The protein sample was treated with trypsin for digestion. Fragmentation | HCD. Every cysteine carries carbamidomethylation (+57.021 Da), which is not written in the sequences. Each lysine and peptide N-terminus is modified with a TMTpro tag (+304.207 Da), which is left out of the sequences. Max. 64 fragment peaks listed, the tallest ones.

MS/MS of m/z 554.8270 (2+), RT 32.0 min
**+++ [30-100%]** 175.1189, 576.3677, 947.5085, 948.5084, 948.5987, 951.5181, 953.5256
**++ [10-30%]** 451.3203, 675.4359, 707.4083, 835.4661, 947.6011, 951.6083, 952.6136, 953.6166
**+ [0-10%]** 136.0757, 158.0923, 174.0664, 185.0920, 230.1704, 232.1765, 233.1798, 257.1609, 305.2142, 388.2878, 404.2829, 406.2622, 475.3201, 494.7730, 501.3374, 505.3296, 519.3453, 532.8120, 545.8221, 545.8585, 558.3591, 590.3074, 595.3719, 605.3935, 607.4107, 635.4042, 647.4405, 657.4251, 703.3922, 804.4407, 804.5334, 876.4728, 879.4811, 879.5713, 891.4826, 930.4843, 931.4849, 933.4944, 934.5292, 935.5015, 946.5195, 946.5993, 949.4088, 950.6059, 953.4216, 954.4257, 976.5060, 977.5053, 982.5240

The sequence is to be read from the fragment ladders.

Precursor neutral mass is 1107.639 Da (m/z 554.8270, charge state 2+).

The y-ion series, read from the C-terminus, with a start of 19.018 (water plus a proton):
y1 175.1189: +156.1011 = R
y 590.3074: +415.1885 = an unassigned stretch
y 703.3922: +113.0848 = L/I
Subtract the last y ion from the whole peptide (MH+): 405.25 = T with the terminal +304.21

The b-ion series, read from the N-terminus, with a start of 1.007 (one proton):
b1 406.2622: +405.2549 = T with the terminal +304.21
b2 519.3453: +113.0831 = L/I
b3 576.3677: +57.0224 = G
b4 707.4083: +131.0406 = M
b5 835.4661: +128.0578 = Q
b6 934.5292: +99.0631 = V
From the last b ion to the whole peptide (MH+ - H2O): 156.11 = R

So the match is TLGMQVR, and its mass works out to 1107.640 Da. These steps cannot tell L from I.

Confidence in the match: very strong
Identified fragments:
m/z 576.37: b3
m/z 175.12: y1
m/z 835.47: b5
m/z 707.41: b4
m/z 703.39: y6
m/z 158.09: y1-NH3
m/z 305.21: cleaved tag
m/z 545.82: prec-H2O²⁺
m/z 406.26: b1
m/z 934.53: b6
m/z 257.16: y2-NH3
m/z 558.36: b3-H2O
m/z 590.31: y5
m/z 501.34: b2-H2O
m/z 519.35: b2